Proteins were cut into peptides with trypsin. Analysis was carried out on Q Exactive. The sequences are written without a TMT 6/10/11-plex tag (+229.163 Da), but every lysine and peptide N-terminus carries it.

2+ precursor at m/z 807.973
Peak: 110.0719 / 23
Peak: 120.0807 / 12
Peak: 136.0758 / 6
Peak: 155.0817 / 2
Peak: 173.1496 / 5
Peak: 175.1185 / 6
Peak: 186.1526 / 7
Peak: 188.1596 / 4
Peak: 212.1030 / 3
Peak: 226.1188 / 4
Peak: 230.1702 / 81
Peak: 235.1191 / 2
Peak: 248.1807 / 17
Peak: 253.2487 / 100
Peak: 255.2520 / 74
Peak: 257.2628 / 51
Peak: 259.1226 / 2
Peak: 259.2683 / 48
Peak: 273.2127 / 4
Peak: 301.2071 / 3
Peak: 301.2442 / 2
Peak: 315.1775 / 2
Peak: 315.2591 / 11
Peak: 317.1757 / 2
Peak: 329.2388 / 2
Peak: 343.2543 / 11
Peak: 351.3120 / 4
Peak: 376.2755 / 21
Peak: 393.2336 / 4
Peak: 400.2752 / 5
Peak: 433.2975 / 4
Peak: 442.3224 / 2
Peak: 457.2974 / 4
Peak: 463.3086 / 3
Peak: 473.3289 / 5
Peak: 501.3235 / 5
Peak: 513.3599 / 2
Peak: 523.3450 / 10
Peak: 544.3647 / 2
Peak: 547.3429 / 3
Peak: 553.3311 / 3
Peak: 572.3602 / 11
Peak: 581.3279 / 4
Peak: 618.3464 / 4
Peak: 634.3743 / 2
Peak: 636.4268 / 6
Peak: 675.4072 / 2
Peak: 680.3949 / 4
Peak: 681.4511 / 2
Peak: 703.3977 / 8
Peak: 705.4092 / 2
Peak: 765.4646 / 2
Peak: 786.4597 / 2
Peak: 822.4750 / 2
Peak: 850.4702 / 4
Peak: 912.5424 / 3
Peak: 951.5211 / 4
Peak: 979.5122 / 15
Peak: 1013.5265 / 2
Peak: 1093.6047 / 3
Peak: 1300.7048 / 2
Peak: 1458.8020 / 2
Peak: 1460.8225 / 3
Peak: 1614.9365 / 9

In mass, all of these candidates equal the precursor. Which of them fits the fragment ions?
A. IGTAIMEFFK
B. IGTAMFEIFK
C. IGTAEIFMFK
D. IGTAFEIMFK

Candidate B.

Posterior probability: 99%
Peak identities:
120.0807 → imm(F)
230.1702 → whole tag
315.2591 → a1
343.2543 → b1
376.2755 → y1
400.2752 → b2
473.3289 → a3
501.3235 → b3
523.3450 → y2
544.3647 → a4
572.3602 → b4
636.4268 → y3
675.4072 → a5
703.3977 → b5
765.4646 → y4
822.4750 → a6
850.4702 → b6
912.5424 → y5
951.5211 → a7
979.5122 → b7
1614.9365 → p